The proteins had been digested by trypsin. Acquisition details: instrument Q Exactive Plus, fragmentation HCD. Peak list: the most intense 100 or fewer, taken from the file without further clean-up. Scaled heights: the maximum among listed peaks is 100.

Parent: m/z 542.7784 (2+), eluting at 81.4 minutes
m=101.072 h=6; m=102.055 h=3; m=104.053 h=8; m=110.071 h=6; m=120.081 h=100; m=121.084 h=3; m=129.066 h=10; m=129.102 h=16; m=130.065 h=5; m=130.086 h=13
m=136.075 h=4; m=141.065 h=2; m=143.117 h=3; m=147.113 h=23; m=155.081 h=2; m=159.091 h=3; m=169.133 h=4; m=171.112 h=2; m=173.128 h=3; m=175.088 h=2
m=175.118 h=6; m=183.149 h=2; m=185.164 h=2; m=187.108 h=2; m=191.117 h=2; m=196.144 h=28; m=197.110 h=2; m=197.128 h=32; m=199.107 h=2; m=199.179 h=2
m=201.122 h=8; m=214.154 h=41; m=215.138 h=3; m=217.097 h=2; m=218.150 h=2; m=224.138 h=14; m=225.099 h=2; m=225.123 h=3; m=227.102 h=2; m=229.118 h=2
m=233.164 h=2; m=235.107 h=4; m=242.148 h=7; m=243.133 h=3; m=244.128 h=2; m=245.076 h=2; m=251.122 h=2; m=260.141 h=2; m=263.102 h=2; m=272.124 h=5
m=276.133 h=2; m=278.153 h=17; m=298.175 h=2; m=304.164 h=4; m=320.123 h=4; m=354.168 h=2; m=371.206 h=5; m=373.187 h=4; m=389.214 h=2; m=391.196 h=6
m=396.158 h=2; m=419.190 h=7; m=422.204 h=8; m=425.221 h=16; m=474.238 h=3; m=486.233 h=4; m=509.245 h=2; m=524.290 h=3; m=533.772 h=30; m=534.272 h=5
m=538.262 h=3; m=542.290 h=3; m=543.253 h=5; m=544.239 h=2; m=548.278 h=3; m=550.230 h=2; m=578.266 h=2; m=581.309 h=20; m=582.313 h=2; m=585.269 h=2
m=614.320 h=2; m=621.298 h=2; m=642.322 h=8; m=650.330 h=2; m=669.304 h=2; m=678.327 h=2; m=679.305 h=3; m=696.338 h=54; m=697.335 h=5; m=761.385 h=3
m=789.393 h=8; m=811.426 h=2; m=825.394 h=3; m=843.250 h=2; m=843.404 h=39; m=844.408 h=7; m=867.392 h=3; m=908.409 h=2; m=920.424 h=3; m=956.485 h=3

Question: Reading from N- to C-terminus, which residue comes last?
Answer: Lysine [K].

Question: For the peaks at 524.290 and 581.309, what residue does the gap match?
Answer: Here the gap is 57.019, a match for glycine (G) with its residue mass of 57.021.

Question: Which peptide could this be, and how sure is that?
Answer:
- QIFN[Deamidated]GVFMK (very high)

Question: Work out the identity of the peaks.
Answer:
147.113 → y1 +K
278.153 → y2 +M
425.221 → y3 +F
524.290 → y4 +V
581.309 → y5 +G
696.338 → y6 +N[Deamidated]
843.404 → y7 +F
422.204 → y7²⁺
956.485 → y8 +I
242.148 → b2 +QI
389.214 → b3 +F
129.102 → y1-H2O
130.086 → y1-NH3
260.141 → y2-H2O
679.305 → y6-NH3
224.138 → b2-H2O
225.123 → b2-NH3
371.206 → b3-H2O
486.233 → b4-H2O
642.322 → b6-H2O
789.393 → b7-H2O
920.424 → b8-H2O
101.072 → a1
214.154 → a2
533.772 → parent-H2O²⁺
235.107 → internal FN[Deamidated]-CO
263.102 → internal FN[Deamidated]
272.124 → internal N[Deamidated]GV
304.164 → internal GVF
320.123 → internal FN[Deamidated]G
419.190 → internal FN[Deamidated]GV
104.053 → imm. M
120.081 → imm. F
121.084 → imm. F isotope
534.272 → parent-H2O²⁺ isotope
582.313 → y5 isotope
697.335 → y6 isotope
844.408 → y7 isotope